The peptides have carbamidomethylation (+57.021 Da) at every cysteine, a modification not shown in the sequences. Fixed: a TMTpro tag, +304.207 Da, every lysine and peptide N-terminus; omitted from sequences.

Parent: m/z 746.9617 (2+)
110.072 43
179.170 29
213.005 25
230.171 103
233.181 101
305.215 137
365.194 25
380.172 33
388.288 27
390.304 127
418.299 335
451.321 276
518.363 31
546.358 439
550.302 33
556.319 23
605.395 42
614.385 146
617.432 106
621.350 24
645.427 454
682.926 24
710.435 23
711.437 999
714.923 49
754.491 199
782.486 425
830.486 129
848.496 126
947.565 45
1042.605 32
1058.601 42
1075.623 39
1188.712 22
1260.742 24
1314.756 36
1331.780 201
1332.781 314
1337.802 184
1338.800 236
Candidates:
1. IQVHPYK (99%)
Formula: C58[13C]14H115N13[15N]4O16
Theoretical neutral mass: 1491.9059 Da
Intensity explained: 73%
Cleavages seen: 6 of 6
Protein's organism: Homo sapiens
Measured neutral mass: 1491.909 Da
Residues whose order the peaks leave open: none
Marked peaks: 110.072: Imm-H, 305.215: intact tag, 365.194: int QVH, 390.304: a1, 418.299: b1, 451.321: y1, 518.363: a2, 546.358: b2, 614.385: y2, 617.432: a3, 645.427: b3, 711.437: y3, 754.491: a4, 782.486: b4, 830.486: y4-18, 848.496: y4, 947.565: y5, 1042.605: b6, 1058.601: y6-17, 1075.623: y6

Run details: The sample is from Homo sapiens. Sample conditions: material: cells; health: childhood B cell precursor acute lymphoblastic leukemia; extract: soluble protein after heat treatment; fraction: 57. The proteins had been digested by trypsin. How were the spectra acquired? On Q Exactive HF, using HCD.